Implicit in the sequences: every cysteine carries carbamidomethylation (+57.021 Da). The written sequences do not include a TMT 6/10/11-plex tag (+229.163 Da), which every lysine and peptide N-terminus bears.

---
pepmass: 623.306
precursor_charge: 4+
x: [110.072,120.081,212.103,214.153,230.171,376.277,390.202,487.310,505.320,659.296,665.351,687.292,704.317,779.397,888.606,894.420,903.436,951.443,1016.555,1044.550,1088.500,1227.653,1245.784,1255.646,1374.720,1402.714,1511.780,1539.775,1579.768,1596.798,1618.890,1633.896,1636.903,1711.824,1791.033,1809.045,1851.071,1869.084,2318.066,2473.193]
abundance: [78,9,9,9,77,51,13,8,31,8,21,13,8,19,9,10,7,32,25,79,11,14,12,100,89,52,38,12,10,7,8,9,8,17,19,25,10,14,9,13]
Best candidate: CHCKPNFHGDNCEK, probability 99%
Modified residues: only the fixed ones | Molecular formula: C96[13C]12H167N28[15N]3O30S3 | Calculated mass: 2489.1971 Da | Intensity explained: 84% | Bond coverage: 11 of 13 | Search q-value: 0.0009 | From protein: Laminin subunit alpha-3 (LAMA3, Q16787) | Protein positions: 443-456 | Taxon: Homo sapiens | Measured neutral mass: 2489.195 Da
Marked peaks: y1 (376.28) | y2 (505.32) | y3 (665.35) | y4 (779.40) | y5 (894.42) | y6 (951.44) | y7 (1088.50) | b1 (390.20) | b3 (687.29) | b4 (1044.55) | b6 (1255.65) | b7 (1402.71) | b8 (1539.78) | b9 (1596.80) | b10 (1711.82) | y2-H2O (487.31) | b9-NH3 (1579.77) | a3 (659.30) | a4 (1016.56) | a6 (1227.65) | a7 (1374.72) | a8 (1511.78) | internal-PN (212.10) | immonium H (110.07) | immonium F (120.08) | tag ion (230.17)

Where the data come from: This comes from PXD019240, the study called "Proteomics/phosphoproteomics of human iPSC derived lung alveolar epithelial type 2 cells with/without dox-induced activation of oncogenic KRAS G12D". The sample was sourced from Homo sapiens. Sample conditions: strain: iPSC line with NKX2-1 GFP and SFTPC tdTomato reporters; material: iPSC-derived alveolar epithelial type 2 cells; genotype: doxycycline-inducible KRAS G12D in AAVS1; extract: whole proteome; tmt mix: doxycycline vs vehicle. The digestion used trypsin. The instrument was Q Exactive HF-X. Peaks come from MaxQuant's processed lists, in which most multiply charged fragments are given as 1+.